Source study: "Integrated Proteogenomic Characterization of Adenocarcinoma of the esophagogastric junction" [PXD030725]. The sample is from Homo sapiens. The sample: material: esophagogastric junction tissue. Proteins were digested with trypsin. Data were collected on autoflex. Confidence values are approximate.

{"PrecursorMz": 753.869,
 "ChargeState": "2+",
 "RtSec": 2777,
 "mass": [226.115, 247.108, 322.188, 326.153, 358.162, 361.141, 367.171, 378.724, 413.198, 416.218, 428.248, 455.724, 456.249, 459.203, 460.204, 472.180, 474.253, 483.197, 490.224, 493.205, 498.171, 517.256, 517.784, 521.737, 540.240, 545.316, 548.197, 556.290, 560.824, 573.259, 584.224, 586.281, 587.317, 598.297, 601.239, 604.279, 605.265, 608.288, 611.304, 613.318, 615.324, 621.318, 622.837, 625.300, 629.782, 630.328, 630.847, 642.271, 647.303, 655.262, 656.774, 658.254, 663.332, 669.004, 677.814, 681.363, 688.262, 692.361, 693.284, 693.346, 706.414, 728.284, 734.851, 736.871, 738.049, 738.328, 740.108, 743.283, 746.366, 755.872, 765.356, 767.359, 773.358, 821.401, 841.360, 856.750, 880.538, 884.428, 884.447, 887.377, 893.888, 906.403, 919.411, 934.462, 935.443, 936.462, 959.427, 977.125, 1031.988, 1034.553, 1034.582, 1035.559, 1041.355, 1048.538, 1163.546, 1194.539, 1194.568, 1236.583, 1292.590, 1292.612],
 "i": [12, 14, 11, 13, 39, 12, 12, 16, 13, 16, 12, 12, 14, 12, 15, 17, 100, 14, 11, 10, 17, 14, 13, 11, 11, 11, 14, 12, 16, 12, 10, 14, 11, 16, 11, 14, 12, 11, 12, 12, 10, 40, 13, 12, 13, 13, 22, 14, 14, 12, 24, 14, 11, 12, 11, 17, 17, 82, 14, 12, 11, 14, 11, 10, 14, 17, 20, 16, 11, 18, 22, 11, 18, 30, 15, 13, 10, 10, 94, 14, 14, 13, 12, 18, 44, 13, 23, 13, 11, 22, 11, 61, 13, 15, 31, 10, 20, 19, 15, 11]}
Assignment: TIEDLNEAFPETK
Estimated probability: 99%
Formula: C66H103N15O25
Theoretical neutral mass: 1505.7250 Da
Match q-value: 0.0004
Taxon: Homo sapiens
Residues whose order the peaks leave open: T1-I2, P10-K13
Fragment assignments: y4-H2O (456.249); b4 (459.203); y4 (474.253); y5 (621.318); y6 (692.361); y7 (821.401); y8 (935.443); y9 (1048.538); y10 (1163.546); y11 (1292.590)